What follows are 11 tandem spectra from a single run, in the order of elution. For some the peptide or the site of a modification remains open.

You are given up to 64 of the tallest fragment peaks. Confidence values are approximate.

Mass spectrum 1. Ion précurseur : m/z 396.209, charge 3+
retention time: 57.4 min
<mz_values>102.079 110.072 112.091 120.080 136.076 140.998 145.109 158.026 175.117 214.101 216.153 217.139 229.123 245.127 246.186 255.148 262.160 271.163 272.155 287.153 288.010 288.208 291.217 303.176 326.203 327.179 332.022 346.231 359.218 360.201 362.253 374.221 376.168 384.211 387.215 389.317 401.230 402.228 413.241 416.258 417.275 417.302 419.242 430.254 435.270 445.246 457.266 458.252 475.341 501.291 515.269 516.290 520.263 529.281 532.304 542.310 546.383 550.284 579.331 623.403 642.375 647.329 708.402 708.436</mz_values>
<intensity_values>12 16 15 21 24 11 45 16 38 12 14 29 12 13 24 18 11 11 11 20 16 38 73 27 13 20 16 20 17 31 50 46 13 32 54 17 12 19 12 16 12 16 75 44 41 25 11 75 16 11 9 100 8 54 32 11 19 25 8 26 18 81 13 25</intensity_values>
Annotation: 175.117 -> y1 +R, 416.258 -> y4 +ALG, 579.331 -> y5 +Y, 303.176 -> b2 +[iTRAQ4plex]-SA, 374.221 -> b3 +A, 445.246 -> b4 +A, 136.076 -> imm Y, 145.109 -> tag ion
Peptide call: [iTRAQ4plex]-SAAAYYALGR (confidence 90%)

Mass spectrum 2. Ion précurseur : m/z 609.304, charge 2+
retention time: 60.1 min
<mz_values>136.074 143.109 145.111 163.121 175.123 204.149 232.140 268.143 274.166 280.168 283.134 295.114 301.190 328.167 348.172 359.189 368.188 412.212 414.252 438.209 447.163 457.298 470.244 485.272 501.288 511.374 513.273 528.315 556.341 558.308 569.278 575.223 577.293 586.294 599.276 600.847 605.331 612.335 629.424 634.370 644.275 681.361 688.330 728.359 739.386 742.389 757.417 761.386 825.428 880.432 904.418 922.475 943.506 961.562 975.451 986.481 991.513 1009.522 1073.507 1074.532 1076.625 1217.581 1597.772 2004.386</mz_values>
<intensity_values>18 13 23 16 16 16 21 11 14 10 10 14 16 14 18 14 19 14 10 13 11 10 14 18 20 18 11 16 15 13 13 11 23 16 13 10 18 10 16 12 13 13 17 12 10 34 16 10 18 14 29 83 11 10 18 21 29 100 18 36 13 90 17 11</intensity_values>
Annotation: 586.294 -> y4, 742.389 -> y6 +VG, 986.481 -> y8 +PM[Oxidation], 232.140 -> b1 +[iTRAQ4plex]-S, 880.432 -> b7, 569.278 -> y4-NH3, 922.475 -> y8-CH4SO, 204.149 -> a1, 136.074 -> imm Y
Peptide call: [iTRAQ4plex]-SPM[Oxidation]VGTFYR (confidence 90%)

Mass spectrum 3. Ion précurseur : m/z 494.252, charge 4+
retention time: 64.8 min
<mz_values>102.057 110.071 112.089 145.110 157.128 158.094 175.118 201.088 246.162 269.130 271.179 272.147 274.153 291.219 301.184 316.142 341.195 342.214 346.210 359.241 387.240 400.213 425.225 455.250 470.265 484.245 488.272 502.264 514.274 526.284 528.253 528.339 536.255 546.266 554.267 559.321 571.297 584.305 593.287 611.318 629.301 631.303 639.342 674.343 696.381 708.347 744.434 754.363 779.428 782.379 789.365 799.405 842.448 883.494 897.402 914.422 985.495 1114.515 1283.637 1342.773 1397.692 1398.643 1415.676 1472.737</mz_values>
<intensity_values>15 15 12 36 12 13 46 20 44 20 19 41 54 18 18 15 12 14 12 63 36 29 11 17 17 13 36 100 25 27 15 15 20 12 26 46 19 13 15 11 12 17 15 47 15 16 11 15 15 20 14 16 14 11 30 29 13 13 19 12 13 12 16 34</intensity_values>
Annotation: 175.118 -> y1 +R, 359.241 -> y3 +AL, 559.321 -> y5 +AE, 674.343 -> y6 +D, 789.365 -> y7 +D, 1472.737 -> y12, 274.153 -> b1 +[iTRAQ4plex]-E, 387.240 -> b2 +I, 502.264 -> b3 +D, 631.303 -> b4 +E, 1415.676 -> b10, 708.347 -> b10^2, 158.094 -> y1-NH3, 271.179 -> y2-NH3, 342.214 -> y3-NH3, 470.265 -> y4-H2O, 484.245 -> b3-H2O, 584.305 -> b8-H2O^2, 1283.637 -> b9-NH3, 1397.692 -> b10-H2O, 1398.643 -> b10-NH3, 246.162 -> a1, 201.088 -> AE internal, 571.297 -> ERRE internal, 145.110 -> tag ion
Peptide call: [iTRAQ4plex]-EIDERRELDDAEALR (confidence 99%)

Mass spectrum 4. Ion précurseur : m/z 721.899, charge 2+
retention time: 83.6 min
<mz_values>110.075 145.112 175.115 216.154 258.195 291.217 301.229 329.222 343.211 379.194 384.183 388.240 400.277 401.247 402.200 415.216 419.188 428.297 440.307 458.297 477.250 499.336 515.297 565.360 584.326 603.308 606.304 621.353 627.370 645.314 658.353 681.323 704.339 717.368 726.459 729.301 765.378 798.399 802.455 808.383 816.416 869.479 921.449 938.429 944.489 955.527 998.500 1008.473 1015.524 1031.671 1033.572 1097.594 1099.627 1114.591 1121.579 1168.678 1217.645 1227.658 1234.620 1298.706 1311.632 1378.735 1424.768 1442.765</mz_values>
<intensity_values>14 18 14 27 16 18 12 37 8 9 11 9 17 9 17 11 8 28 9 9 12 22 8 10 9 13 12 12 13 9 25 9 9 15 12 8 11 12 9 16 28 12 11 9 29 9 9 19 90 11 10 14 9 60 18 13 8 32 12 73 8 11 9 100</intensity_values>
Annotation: 175.115 -> y1 +R, 419.188 -> y3 +ED, 603.308 -> y5 +AL, 816.416 -> y7 +VN, 944.489 -> y8 +Q, 1015.524 -> y9 +A, 1114.591 -> y10 +V, 1227.658 -> y11 +I, 428.297 -> b3 +[iTRAQ4plex]-AIV, 499.336 -> b4 +A, 726.459 -> b6 +QV, 798.399 -> y7-H2O, 998.500 -> y9-NH3
Peptide call: [iTRAQ4plex]-AIVAQVNALEDR (confidence 99%)

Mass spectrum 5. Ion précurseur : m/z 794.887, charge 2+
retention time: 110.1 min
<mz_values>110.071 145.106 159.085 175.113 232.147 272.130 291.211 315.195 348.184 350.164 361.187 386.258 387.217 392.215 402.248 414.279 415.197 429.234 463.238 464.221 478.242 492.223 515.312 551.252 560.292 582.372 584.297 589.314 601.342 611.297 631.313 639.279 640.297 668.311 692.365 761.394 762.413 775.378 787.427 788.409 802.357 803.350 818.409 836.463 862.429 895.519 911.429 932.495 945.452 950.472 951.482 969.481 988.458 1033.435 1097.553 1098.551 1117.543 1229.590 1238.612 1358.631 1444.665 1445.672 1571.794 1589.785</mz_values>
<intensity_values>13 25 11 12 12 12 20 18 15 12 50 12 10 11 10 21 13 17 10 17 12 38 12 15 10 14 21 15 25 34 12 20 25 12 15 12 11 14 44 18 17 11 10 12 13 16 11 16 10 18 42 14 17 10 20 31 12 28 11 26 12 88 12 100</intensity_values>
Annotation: 402.248 -> y3 +LNR, 601.342 -> y5 +QA, 787.427 -> y6 +W, 950.472 -> y7 +Y, 1097.553 -> y8 +F, 361.187 -> b2 +[iTRAQ4plex]-SE, 492.223 -> b3 +M, 802.357 -> b5 +FY, 272.130 -> y2-NH3, 464.221 -> a3
Peptide call: [iTRAQ4plex]-SEMFYWQALNR (confidence 99%)

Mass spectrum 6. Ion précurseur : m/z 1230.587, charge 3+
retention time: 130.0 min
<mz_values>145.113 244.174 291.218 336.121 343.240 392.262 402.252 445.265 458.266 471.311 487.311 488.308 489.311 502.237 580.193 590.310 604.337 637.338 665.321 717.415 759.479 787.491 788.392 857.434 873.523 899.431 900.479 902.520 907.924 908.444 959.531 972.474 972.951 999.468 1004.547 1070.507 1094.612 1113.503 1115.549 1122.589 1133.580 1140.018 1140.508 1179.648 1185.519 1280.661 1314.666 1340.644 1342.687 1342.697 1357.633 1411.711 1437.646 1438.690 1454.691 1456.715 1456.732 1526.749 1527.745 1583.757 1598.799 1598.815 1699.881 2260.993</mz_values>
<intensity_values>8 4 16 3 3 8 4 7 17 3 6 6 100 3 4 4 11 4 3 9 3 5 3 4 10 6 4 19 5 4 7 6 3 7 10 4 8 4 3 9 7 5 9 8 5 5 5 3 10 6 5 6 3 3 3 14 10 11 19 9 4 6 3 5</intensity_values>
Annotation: 291.218 -> y1 +K[iTRAQ4plex], 392.262 -> y2 +T, 489.311 -> y3 +P, 604.337 -> y4 +D, 717.415 -> y5 +I, 873.523 -> y7 +GV, 1004.547 -> y8 +M, 1133.580 -> y9 +E, 1280.661 -> y10 +F, 1411.711 -> y11 +M, 1526.749 -> y12 +D, 1583.757 -> y13 +G, 244.174 -> b1 +[iTRAQ4plex]-V, 343.240 -> b2 +V, 458.266 -> b3 +D, 787.491 -> b5 +GK[iTRAQ4plex], 902.520 -> b6 +D, 959.531 -> b7 +G, 1122.589 -> b8 +Y, 590.310 -> b9^2 +G, 1342.687 -> b10 +Y, 1456.732 -> b11 +N, 1527.745 -> b12 +A, 1598.799 -> b13 +A, 1699.881 -> b14 +T, 972.474 -> b16^2 +DE, 1140.018 -> b19^2 +YGD, 1437.646 -> b24^2, 471.311 -> y3-H2O, 899.431 -> b15-NH3^2, 2260.993 -> b19-H2O, 1094.612 -> a8, 336.121 -> DGY internal
Peptide call: [iTRAQ4plex]-VVDGK[iTRAQ4plex]DGYGYNAATDEYGDMFEMGVIDPTK[iTRAQ4plex] (confidence 99%)

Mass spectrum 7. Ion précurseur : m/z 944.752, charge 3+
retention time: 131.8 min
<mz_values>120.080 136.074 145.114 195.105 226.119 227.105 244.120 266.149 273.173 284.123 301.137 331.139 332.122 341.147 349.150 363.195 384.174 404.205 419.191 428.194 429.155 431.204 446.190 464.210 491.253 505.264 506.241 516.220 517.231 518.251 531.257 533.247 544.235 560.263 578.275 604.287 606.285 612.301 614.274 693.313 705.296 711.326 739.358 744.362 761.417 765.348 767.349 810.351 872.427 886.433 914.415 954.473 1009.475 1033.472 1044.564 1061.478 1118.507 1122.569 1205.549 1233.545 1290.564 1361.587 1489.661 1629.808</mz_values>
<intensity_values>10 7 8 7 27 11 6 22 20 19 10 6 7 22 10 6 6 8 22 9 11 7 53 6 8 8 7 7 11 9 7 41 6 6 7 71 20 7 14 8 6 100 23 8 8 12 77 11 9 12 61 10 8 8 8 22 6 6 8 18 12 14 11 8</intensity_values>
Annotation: 446.190 -> y4, 517.231 -> y5 +A, 614.274 -> y6 +P, 711.326 -> y7 +P, 810.351 -> y23^3, 273.173 -> b1 +[iTRAQ4plex]-Q, 404.205 -> b2 +M, 533.247 -> b3 +E, 604.287 -> b4 +A, 767.349 -> b5 +Y, 914.415 -> b6 +F, 1061.478 -> b7 +F, 1118.507 -> b8 +G, 1233.545 -> b9 +D, 1290.564 -> b10 +G, 1361.587 -> b11 +A, 1489.661 -> b12 +Q, 429.155 -> y4-NH3, 693.313 -> y7-H2O, 516.220 -> b3-NH3, 505.264 -> a3, 739.358 -> a5, 226.119 -> PQ internal, 266.149 -> PPA internal, 284.123 -> PEG internal, 341.147 -> PQD internal, 606.285 -> PPAPQD internal, 120.080 -> imm F, 136.074 -> imm Y
Peptide call: [iTRAQ4plex]-QMEAYFFGDGAQSPEGYVPPAPQDS (confidence 99%)

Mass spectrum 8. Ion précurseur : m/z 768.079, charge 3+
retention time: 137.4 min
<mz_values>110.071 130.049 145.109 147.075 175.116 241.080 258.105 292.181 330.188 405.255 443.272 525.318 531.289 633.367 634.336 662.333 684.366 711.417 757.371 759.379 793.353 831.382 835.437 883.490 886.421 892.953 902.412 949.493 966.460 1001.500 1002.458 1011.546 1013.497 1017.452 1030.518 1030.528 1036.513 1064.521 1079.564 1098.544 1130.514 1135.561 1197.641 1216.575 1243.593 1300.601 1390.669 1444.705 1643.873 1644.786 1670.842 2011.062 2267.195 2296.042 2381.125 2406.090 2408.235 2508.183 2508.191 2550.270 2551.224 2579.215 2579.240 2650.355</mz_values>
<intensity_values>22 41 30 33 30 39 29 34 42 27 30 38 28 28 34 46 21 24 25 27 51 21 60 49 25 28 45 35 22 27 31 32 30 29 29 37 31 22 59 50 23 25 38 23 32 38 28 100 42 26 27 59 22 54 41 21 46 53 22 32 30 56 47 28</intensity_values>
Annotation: 175.116 -> y1 +R, 883.490 -> y9, 1011.546 -> y10 +Q, 1197.641 -> y11 +W, 835.437 -> y16^2, 892.953 -> y17^2 +D, 2011.062 -> y19 +LL, 292.181 -> b1 +[iTRAQ4plex]-F, 405.255 -> b2 +L, 633.367 -> b4 +LD, 949.493 -> b8, 759.379 -> b12-NH3^2, 1670.842 -> b14-H2O, 145.109 -> tag ion
Peptide call: [iTRAQ4plex]-FLLDASGTRWQDGPLAIAAR (confidence 90%)
Apparently also in the isolation window: [iTRAQ4plex]-GQIMNARDWLDAEHDDRQIVAVLEQ [z=4] - 147.075 -> y1, 330.188 -> b2, 443.272 -> b3, 1030.518 -> b8, 1444.705 -> b11, 1644.786 -> b13, 2296.042 -> b18, 2508.191 -> b20, 2579.240 -> b21

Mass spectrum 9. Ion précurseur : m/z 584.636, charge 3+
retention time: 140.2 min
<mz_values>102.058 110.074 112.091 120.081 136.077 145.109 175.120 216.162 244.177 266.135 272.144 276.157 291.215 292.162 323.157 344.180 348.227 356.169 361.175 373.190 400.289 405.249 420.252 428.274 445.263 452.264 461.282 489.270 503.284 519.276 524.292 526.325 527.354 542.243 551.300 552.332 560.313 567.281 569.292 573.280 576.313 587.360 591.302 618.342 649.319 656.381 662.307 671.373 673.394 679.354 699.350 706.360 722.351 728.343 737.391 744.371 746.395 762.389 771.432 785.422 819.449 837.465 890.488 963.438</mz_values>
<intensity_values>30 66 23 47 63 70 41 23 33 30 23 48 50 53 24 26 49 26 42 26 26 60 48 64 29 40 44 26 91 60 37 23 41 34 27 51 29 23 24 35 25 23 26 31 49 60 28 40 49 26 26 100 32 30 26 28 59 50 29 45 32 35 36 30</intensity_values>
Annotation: 291.215 -> y1 +K[iTRAQ4plex], 420.252 -> y2 +E, 551.300 -> y3 +M, 276.157 -> y3^2, 706.360 -> y11^2, 244.177 -> b1 +[iTRAQ4plex]-V, 656.381 -> b5, 785.422 -> b6 +E, 145.109 -> tag ion
Peptide call: [iTRAQ4plex]-VPSVEEM[Oxidation]VGLMEK[iTRAQ4plex] (confidence 75%); or [iTRAQ4plex]-VPSVEEMVGLM[Oxidation]EK[iTRAQ4plex] (confidence 25%)
Localization is not certain.

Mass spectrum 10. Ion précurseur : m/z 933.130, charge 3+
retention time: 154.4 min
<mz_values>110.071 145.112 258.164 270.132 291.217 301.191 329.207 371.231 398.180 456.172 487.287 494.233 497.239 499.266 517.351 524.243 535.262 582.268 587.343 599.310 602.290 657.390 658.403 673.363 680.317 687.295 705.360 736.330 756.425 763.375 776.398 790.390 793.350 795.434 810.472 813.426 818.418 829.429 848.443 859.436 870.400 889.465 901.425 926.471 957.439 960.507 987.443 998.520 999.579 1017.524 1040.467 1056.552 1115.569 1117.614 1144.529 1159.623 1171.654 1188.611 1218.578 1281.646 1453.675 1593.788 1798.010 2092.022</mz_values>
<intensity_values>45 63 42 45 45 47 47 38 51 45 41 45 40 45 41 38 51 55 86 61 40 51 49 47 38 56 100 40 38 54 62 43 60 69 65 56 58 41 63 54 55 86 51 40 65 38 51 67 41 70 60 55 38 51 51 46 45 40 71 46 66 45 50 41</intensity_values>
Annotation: 587.343 -> y5, 813.426 -> y7 +PE, 960.507 -> y8 +F, 1017.524 -> y9 +G, 1281.646 -> y11 +YT, 1453.675 -> y13 +GD, 818.418 -> b7, 889.465 -> b8 +A, 795.434 -> y7-H2O
Peptide call: [iTRAQ4plex]-ALM[Oxidation]ADGVAVQEVGDYTGFPELLEGR (confidence 90%)

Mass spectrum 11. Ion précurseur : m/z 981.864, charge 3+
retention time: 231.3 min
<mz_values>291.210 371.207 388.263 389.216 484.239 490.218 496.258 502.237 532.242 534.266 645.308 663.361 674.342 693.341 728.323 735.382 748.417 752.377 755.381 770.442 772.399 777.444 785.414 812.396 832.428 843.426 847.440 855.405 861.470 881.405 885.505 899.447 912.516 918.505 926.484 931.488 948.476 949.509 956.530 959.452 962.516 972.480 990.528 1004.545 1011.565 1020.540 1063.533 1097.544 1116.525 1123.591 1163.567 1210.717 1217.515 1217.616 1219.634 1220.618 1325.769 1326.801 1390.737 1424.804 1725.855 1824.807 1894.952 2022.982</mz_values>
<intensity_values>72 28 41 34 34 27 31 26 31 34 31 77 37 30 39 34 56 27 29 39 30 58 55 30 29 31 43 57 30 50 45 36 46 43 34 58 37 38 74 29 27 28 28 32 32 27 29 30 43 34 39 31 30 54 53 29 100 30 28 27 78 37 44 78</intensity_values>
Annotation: 735.382 -> y6, 949.509 -> y8 +TL, 1020.540 -> y9 +A, 1390.737 -> y13, 1210.717 -> b10, 1325.769 -> b11 +D, 1424.804 -> b12 +V, 777.444 -> b13^2 +E, 962.516 -> b17^2, 885.505 -> y8-CH4SO, 931.488 -> y8-H2O, 861.470 -> b15-H2O^2
Peptide call: [iTRAQ4plex]-SSRPLLIVAEDVEGEALATLVVNTM[Oxidation]R (confidence 90%)

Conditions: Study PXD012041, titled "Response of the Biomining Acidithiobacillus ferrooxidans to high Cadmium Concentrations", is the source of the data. Species sampled: Acidithiobacillus ferrooxidans ATCC 53993. Cells washed, sonicated; proteins precipitated, reduced (TCEP), alkylated (MMTS), trypsin-digested, iTRAQ 4-plex labelled (114 control, 115 adapted 100 mM CdSO4, 116 75 mM CdSO4 shock), pooled; nanoLC C18 250 min gradient, TripleTOF 5600 IDA. The sample: strain: ATCC 53993; material: cells; itraq mix: control (114), adapted to 100 mM CdSO4 (115), 60 min shock in 75 mM CdSO4 (116). Protease: trypsin. Spectra were acquired on TripleTOF 5600.